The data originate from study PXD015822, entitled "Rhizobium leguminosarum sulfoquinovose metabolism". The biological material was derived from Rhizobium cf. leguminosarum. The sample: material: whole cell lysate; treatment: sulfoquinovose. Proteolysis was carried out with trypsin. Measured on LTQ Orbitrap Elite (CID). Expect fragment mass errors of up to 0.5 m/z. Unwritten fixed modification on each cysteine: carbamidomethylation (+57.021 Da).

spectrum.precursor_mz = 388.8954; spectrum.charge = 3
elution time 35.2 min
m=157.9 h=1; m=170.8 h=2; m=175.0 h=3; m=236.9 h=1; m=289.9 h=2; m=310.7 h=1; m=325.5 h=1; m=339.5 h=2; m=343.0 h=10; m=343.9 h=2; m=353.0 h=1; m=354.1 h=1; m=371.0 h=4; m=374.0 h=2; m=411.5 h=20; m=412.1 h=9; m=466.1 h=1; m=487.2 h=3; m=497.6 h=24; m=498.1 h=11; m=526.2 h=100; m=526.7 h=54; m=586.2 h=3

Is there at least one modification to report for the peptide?
The answer is no.

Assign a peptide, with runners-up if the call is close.
* IGGDVHVLVAGK (near certain)

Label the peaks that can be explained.
b2+ at 170.8; b6++ at 289.9; b4+ at 343.0; y8++ at 411.5; y5+ at 487.2; y10++ at 497.6; y11++ at 526.2; y6+ at 586.2

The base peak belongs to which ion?
m/z 526.2: y11++, the last 11 residues (GGDVHVLVAGK), charge 2+.

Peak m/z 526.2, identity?
m/z 526.2, ion y11++, the last 11 residues (GGDVHVLVAGK), charge 2+.